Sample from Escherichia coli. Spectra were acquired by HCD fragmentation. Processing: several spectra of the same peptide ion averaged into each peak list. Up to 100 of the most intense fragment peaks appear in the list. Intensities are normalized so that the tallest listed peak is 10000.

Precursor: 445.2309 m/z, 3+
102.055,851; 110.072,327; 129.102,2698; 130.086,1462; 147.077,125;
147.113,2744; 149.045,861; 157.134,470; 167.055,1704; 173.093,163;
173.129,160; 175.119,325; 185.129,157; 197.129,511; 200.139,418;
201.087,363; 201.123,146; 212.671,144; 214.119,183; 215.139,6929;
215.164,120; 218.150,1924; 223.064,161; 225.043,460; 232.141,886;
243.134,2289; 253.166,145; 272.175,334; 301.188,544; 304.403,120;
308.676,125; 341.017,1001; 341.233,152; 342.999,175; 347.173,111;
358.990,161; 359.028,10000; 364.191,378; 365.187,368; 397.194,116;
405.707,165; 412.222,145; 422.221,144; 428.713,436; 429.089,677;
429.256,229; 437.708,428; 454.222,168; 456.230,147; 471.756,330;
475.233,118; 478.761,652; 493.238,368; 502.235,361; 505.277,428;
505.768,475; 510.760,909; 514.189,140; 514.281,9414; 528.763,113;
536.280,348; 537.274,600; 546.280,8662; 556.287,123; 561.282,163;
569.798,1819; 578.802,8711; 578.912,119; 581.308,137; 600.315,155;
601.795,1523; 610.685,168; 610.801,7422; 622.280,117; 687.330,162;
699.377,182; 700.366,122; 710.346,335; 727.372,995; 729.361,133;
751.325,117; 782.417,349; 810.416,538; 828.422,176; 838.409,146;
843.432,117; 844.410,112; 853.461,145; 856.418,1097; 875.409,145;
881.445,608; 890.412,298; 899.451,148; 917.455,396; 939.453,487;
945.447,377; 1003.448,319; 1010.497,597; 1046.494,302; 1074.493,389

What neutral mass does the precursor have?
1332.671 Da, calculated as (m/z − 1.00728) × 3.

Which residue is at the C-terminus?
Lysine, i.e. K.

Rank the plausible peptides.
LEALREEQM(ox)AK - 99%

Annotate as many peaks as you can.
y1 (147.113), y2 (218.150), y3 (365.187), y4 (493.238), y5 (622.280), y6 (751.325), y7++ (454.222), y8++ (510.760), y9++ (546.280), y10++ (610.801), b2 (243.134), y1-H2O (129.102), y1-NH3 (130.086), y2-H2O (200.139), y2-NH3 (201.123), y3-CH4SO (301.188), y3-H2O (347.173), y4-H2O (475.233), y6-CH4SO (687.330), y7-CH4SO (843.432), y7-NH3 (890.412), y7-CH4SO++ (422.221), y8-CH4SO++ (478.761), y9-CH4SO++ (514.281), y9-H2O++ (537.274), y10-CH4SO++ (578.802), y10-H2O++ (601.795), b7-H2O++ (412.222), a2 (215.139), int ALR (341.233), imm. E (102.055)

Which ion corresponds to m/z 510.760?
The signal at m/z 510.760 corresponds to y8++, namely the last 8 residues (LREEQMAK), charge 2+.

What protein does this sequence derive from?
Glutamate--tRNA ligase (gltX, P04805), residues 105 to 115.

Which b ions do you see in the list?
b2.